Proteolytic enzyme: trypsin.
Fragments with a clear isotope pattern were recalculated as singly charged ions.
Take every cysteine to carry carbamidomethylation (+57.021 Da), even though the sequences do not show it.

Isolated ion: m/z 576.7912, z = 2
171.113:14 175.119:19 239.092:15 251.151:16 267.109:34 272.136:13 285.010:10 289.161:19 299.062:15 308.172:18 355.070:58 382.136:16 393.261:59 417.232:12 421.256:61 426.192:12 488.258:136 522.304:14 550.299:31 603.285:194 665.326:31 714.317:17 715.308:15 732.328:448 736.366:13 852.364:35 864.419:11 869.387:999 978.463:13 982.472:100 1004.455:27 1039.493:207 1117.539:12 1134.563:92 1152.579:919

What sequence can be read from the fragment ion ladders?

The 2+ precursor ion, m/z 576.7912, has neutral mass 1151.568 Da.

Series: y; read from: C-terminus; start: water plus a proton (19.018):
y1 175.119: +156.101 = R
y2 289.161: +114.042 = N
y4 488.258: +199.097 = a mass that would fit A + Q
y5 603.285: +115.027 = D
y6 732.328: +129.043 = E
y7 869.387: +137.059 = H
y8 982.472: +113.085 = L/I
y9 1039.493: +57.021 = G
End of the y ladder to MH+: 113.08 = L/I

Reading the b ions from the N-terminus, with a proton (1.007) as the start:
b2 171.113: +170.106 = a mass that would fit A + V, or G + L/I
b4 421.256: +250.143 = a mass that would fit H + L/I
b5 550.299: +129.043 = E
b6 665.326: +115.027 = D
b7 736.366: +71.040 = A
b8 864.419: +128.053 = Q
b9 978.463: +114.044 = N
MH+ - H2O - last b ion: 156.10 = R

The peptide comes out as LGIHEDAQNR, calculated mass 1151.568 Da. Note that the steps do not separate L from I.

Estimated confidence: secure
Peaks accounted for: 175.119 is y1+; 289.161 is y2+; 488.258 is y4+; 603.285 is y5+; 732.328 is y6+; 869.387 is y7+; 982.472 is y8+; 1039.493 is y9+; 171.113 is b2+; 421.256 is b4+; 550.299 is b5+; 665.326 is b6+; 736.366 is b7+; 864.419 is b8+; 978.463 is b9+; 272.136 is y2-NH3+; 714.317 is y6-H2O+; 715.308 is y6-NH3+; 852.364 is y7-NH3+; 426.192 is y7-H2O++; 393.261 is a4+; 522.304 is a5+; 1152.579 is precursor+; 251.151 is int(IH); 267.109 is int(HE); 308.172 is int(GIH); 382.136 is int(HED)